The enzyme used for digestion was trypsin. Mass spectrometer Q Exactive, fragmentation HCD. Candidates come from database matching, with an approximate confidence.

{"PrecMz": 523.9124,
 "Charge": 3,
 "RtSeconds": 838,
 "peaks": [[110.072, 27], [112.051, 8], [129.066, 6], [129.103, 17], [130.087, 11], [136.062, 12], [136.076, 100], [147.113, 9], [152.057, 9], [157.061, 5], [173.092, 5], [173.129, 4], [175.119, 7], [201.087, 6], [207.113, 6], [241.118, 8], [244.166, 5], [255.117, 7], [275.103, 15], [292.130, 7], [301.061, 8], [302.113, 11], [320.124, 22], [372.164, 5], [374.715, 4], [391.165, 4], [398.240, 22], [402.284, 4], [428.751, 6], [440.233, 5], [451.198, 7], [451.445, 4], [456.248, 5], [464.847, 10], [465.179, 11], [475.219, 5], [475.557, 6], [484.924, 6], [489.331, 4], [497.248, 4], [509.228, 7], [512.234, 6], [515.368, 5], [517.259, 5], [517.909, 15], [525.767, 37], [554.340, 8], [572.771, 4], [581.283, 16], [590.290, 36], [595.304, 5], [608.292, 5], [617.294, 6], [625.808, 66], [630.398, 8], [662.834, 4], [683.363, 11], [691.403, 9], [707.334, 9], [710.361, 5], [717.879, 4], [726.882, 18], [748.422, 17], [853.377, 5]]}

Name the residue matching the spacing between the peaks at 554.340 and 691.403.
The spacing comes out at 137.063. That corresponds to histidine (H), residue mass 137.059.

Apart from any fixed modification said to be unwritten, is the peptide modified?
Yes, the peptide bears formylation on the N-terminus.

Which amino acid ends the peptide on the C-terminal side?
The residue is lysine (K).

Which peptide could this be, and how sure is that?
[+27.9949]-QYAEGNMGHRPGPK
Chance of being right: 90%

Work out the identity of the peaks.
H immonium (110.072), a1 (129.066), y1-H2O (129.103), y1-NH3 (130.087), Y immonium (136.076), y1 (147.113), b1 (157.061), internal-AE-CO (173.092), internal-AE (201.087), y2 (244.166), a2 (292.130), b2-H2O (302.113), b2 (320.124), y7++ (374.715), b3 (391.165), y4 (398.240), y8++ (440.233), y10-NH3++ (517.259), parent-H2O+++ (517.909), y10++ (525.767), y5 (554.340), y11-H2O++ (581.283), y11++ (590.290), y12-NH3++ (617.294), y12++ (625.808), y6 (691.403), y13++ (707.334), y7 (748.422)

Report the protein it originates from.
Glutamine synthetase (glnA, A0A0H3C9D7), residues 165 to 178.

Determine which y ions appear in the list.
y1, y2, y4, y5, y6, y7, y8, y10, y11, y12 and y13.